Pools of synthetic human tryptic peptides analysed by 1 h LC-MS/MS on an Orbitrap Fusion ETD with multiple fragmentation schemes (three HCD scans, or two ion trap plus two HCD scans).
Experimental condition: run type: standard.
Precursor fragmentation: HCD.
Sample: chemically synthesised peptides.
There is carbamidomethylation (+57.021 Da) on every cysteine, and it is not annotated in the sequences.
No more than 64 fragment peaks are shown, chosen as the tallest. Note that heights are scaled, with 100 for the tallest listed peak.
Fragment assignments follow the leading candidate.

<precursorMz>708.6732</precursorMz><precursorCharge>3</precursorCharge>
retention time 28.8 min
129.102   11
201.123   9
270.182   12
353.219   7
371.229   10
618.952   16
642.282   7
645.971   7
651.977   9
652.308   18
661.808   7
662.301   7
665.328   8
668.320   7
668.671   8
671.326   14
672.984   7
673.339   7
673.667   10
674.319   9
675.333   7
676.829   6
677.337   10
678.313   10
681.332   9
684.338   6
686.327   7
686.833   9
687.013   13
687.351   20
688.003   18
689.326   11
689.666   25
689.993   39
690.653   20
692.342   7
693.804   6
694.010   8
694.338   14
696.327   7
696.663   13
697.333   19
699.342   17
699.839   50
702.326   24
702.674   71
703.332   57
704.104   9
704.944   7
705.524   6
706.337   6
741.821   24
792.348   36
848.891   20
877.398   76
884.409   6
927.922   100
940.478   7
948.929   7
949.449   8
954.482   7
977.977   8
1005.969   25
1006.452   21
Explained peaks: y5 681.332 | y11^2 661.808 | y12^2 +C 741.821 | y13^2 +T 792.348 | y14^2 +L 848.891 | y15^2 +G 877.398 | y16^2 +T 927.922 | y16^3 618.952 | y17^3 +V 651.977 | y18^2 +G 1005.969 | b3 +LGV 270.182 | b4 +T 371.229 | b4-18 353.219 | p-18^3 702.674 | y17^3 M+1 652.308
Top candidate: LGVTGLTCNRCGPGYQQSR
Probability correct: 0.90
Explained intensity: 41%
Backbone bonds with an ion: 9 of 18
Measured neutral mass: 2122.998 Da
Stretches of unproven order: N9-G14, Y15-R19